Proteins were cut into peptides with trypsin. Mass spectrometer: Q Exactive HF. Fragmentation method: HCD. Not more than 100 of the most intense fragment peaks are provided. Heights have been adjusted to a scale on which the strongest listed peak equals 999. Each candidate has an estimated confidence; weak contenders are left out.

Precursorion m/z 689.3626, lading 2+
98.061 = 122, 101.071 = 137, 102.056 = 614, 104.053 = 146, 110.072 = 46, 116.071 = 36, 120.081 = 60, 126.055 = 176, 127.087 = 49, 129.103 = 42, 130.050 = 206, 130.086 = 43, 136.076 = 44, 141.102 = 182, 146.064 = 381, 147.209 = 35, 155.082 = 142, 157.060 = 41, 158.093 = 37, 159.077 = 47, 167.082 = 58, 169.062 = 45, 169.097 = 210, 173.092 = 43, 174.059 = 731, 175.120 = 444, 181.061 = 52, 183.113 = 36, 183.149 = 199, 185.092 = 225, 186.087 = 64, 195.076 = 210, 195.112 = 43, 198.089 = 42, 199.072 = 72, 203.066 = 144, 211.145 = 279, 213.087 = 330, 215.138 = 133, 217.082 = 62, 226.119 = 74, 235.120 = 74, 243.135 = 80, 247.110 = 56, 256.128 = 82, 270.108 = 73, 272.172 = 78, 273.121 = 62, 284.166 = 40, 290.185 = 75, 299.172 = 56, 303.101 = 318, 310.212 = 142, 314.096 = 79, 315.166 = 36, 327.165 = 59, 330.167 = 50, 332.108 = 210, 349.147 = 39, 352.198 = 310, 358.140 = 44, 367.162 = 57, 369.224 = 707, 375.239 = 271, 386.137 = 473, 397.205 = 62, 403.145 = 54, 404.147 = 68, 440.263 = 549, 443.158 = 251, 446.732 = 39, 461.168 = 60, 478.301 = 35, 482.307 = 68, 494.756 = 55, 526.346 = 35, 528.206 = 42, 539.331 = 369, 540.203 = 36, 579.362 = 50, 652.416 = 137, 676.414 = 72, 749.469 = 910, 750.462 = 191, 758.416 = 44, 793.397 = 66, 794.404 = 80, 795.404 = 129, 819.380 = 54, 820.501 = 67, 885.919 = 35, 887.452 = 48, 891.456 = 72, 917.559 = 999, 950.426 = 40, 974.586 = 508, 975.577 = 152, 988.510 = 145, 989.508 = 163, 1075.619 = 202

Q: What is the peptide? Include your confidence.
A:
  [+42.0106]-METGPAPLVAPPR 99%

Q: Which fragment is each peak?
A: 175.120 y1; 272.172 y2; 369.224 y3; 440.263 y4; 539.331 y5; 652.416 y6; 749.469 y7; 375.239 y7²⁺; 820.501 y8; 917.559 y9; 974.586 y10; 1075.619 y11; 174.059 b1; 303.101 b2; 404.147 b3; 461.168 b4; 158.093 y1-NH3; 352.198 y3-NH3; 386.137 b3-H2O; 443.158 b4-H2O; 146.064 a1; 127.087 internal GP-CO; 141.102 internal PA-CO; 155.082 internal GP; 159.077 internal TG; 169.097 internal PA; 183.149 internal PL-CO; 195.112 internal PP; 211.145 internal PL; 226.119 internal GPA; 256.128 internal TGP; 310.212 internal PLV; 327.165 internal TGPA; 478.301 internal PAPLV; 102.056 E immonium; 104.053 M immonium

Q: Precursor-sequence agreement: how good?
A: Calculated m/z: 689.3634; error: -1.1 ppm.